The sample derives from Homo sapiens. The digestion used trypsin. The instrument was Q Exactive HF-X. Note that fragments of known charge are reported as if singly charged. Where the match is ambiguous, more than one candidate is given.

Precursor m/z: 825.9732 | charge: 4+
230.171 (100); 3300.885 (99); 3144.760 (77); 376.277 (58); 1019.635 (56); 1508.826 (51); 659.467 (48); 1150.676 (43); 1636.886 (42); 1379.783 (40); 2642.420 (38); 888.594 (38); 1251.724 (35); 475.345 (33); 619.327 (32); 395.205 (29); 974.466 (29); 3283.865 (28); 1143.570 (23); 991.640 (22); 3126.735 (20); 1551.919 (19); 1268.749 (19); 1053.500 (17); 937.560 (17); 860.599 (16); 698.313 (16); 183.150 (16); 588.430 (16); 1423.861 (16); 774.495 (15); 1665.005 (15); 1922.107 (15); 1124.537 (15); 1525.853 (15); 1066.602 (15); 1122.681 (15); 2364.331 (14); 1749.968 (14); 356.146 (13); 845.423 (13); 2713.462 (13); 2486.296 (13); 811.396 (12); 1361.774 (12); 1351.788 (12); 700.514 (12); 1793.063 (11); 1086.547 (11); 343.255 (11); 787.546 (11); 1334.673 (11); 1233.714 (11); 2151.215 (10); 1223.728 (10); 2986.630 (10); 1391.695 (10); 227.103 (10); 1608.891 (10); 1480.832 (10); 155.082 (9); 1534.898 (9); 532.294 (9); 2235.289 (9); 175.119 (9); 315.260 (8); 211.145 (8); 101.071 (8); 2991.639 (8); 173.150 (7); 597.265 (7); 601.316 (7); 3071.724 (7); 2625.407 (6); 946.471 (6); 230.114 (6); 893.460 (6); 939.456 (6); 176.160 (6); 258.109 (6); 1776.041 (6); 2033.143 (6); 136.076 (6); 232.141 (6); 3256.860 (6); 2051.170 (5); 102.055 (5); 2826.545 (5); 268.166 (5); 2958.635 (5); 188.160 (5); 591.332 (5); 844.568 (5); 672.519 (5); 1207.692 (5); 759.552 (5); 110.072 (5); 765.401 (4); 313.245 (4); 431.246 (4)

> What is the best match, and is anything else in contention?
#1 [+229.1629]-IK[+229.1629]STMMTQEQIQK[+229.1629]EYDALVK[+229.1629] (0.99)

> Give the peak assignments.
- y1, 376.277
- y2, 475.345
- y3, 588.430
- y4, 659.467
- y5, 774.495
- y6, 937.560
- y7, 1066.602
- y8, 1423.861
- y9, 1551.919
- y10, 1665.005
- y11, 1793.063
- y12, 1922.107
- y14, 2151.215
- y19, 2958.635
- b1, 343.255
- b2, 700.514
- b3, 787.546
- b4, 888.594
- b5, 1019.635
- b6, 1150.676
- b7, 1251.724
- b8, 1379.783
- b9, 1508.826
- b10, 1636.886
- b11, 1749.968
- b13, 2235.289
- b14, 2364.331
- b16, 2642.420
- b17, 2713.462
- b18, 2826.545
- y9-NH3, 1534.898
- y11-NH3, 1776.041
- y13-NH3, 2033.143
- b7-H2O, 1233.714
- b8-H2O, 1361.774
- b16-NH3, 2625.407
- a1, 315.260
- a2, 672.519
- a3, 759.552
- a4, 860.599
- a5, 991.640
- a6, 1122.681
- a7, 1223.728
- a8, 1351.788
- a9, 1480.832
- a10, 1608.891
- p, 3300.885
- int. TQ, 230.114
- int. QE, 258.109
- int. K[+229.1629]EYD, 765.401
- Imm-Q, 101.071
- Imm-E, 102.055
- Imm-Y, 136.076
- whole tag, 230.171